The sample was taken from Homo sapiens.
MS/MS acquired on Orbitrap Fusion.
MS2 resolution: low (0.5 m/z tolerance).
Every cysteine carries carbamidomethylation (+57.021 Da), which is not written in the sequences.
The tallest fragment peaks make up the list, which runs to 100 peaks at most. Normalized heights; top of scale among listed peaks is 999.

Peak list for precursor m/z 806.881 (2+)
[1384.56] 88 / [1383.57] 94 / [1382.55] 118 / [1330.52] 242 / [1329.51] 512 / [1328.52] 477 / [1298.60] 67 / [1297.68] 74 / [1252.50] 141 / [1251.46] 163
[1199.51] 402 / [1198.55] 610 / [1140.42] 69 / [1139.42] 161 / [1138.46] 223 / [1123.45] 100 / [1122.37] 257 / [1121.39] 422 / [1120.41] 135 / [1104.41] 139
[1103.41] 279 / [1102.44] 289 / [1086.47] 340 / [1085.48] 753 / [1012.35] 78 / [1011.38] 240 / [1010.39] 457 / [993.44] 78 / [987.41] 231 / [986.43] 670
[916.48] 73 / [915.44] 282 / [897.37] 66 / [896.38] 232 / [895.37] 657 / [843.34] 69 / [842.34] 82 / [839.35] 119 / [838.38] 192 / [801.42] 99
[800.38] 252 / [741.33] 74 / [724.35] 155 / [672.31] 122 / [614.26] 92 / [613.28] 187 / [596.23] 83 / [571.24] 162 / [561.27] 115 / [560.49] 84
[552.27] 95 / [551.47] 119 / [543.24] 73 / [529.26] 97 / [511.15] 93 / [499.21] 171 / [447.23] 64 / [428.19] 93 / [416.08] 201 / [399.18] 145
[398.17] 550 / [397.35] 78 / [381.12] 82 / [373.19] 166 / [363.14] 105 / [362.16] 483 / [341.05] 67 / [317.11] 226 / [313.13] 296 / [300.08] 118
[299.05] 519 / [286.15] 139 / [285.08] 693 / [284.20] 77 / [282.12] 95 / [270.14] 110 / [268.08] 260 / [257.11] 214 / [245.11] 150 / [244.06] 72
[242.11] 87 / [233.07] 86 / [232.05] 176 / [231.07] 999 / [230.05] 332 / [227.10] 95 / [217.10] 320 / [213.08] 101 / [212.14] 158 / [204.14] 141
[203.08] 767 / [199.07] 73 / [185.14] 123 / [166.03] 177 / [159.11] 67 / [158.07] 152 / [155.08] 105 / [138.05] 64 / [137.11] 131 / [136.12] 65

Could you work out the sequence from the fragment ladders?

With a charge of 2+, the precursor at m/z 806.881 amounts to 1611.747 Da as a neutral molecule.

y series, reading in from the C-terminus, initial value water plus a proton (19.018):
y? 155.08: +136.06 = an unresolved gap
y? 270.14: +115.06 = D
y? 341.05: +70.91 = A
y? 398.17: +57.12 = G
y? 499.21: +101.04 = T
y? 613.28: +114.07 = N
y? 838.38: +225.10 = a gap, perhaps K/Q + P
y? 895.37: +56.99 = G
y? 1010.39: +115.02 = D
y? 1138.46: +128.07 = K/Q
y? 1251.46: +113.00 = L/I
y? 1382.55: +131.09 = M
Intact peptide (MH+) less the final y ion: 230.20 = a gap, perhaps D + D, or E + T, or M + V

The b ladder begins at 1.007 (a proton) and is read from the N-terminus:
b2 231.07: +230.06 = a gap, perhaps D + D, or E + T, or M + V
b3 362.16: +131.09 = M

So far the sequence reads [gap 230.06]ML(K/Q)DG[gap 225.10]NTGAD[gap 136.06], with masses in place of the unread parts. Read L as L or I.

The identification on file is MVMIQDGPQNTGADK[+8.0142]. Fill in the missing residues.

230.06 Da is MV, whose residues add up to 230.109.
225.10 Da is PQ, whose residues add up to 225.111.
136.06 Da is K[+8.0142], whose residues add up to 136.109.
Its calculated mass is 1611.748 Da, and the precursor gives 1611.747.

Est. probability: 0.99
What each peak is:
b2+ 231.07
a2+ 203.08
y9+ 895.37
y4+ 398.17
b3+ 362.16
y10+ 1010.39
y10+ isotope 1011.38
y9+ isotope 896.38
y11+ 1138.46
y8+ 838.38
y6+ 613.28
y5+ 499.21
y12+ 1251.46
y11+ isotope 1139.42
y4+ isotope 399.18
y12+ isotope 1252.50
y1-H2O+ 137.11
y8+ isotope 839.35
y13+ 1382.55
y2+ 270.14
b3+ isotope 363.14
y1+ 155.08
y13+ isotope 1383.57
y6+ isotope 614.26
y6-NH3+ 596.23
y4-NH3+ 381.12
y10-NH3+ 993.44
y3+ 341.05
a4+ 447.23